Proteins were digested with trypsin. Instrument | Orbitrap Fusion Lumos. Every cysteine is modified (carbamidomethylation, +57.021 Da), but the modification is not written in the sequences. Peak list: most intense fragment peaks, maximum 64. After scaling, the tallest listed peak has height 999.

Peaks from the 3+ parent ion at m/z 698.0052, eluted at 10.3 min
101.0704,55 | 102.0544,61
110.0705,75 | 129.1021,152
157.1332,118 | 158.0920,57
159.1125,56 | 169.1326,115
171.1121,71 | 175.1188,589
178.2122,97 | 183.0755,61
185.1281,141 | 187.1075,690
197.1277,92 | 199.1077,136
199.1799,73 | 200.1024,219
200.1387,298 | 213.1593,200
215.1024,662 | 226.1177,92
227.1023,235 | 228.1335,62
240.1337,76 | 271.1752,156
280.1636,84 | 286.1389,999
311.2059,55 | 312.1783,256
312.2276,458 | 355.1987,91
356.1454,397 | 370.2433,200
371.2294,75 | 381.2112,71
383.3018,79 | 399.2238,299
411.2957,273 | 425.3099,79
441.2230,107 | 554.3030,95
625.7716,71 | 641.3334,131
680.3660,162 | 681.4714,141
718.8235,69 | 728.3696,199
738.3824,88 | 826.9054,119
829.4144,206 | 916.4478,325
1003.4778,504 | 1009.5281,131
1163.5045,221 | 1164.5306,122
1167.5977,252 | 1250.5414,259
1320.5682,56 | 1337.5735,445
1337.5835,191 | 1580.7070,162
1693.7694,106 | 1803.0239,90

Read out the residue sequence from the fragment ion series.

With m/z 698.0052 and charge 3+, the precursor has a neutral mass of 2090.994 Da.

With water plus a proton (19.018) as the starting point, the y ladder from the C-terminus reads:
y1 175.1188: +156.1010 = R
y2 312.1783: +137.0595 = H
y3 441.2230: +129.0447 = E
y4 554.3030: +113.0800 = L/I
y5 641.3334: +87.0304 = S
y6 728.3696: +87.0362 = S
y7 829.4144: +101.0448 = T
y8 916.4478: +87.0334 = S
y9 1003.4778: +87.0300 = S
y10 1163.5045: +160.0267 = C(+57.02)
y11 1250.5414: +87.0369 = S
y12 1337.5735: +87.0321 = S
y 1580.7070: +243.1335 = possibly D + K, or R + S
From the last y ion up to MH+: 511.29 = an unread stretch

The b ions, taken from the N-terminus, build up from a proton (1.007):
b2 215.1024: +214.0951 = possibly D + V
b3 286.1389: +71.0365 = A
b4 399.2238: +113.0849 = L/I

Given the precursor mass, the b ion at 399.2238 and the y ion at 1580.7070 break bonds that are 113.08 apart: L/I

These steps get as far as [gap 214.0951]ALL[gap 243.1335]SSCSSTSSLEHR, leaving the gaps open. Mass does not tell L from I, so L stands for either.

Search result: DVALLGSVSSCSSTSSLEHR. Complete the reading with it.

214.0951: DV, 214.095 by calculation
243.1335: GSV, 243.122 by calculation
The peptide's calculated mass is 2090.990 Da.

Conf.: high
Ions assigned:
  102.05 immonium E
  110.07 immonium H
  157.13 AL-CO internal
  158.09 y1-NH3
  171.11 VA internal
  175.12 y1
  185.13 AL internal
  187.11 a2
  215.10 b2
  286.14 b3
  312.18 y2
  371.23 a4
  381.21 b4-H2O
  399.22 b4
  441.22 y3
  554.30 y4
  625.77 y11²⁺
  641.33 y5
  718.82 y13²⁺
  728.37 y6
  829.41 y7
  916.45 y8
  1003.48 y9
  1163.50 y10
  1250.54 y11
  1337.57 y12
  1580.71 y15
  1693.77 y16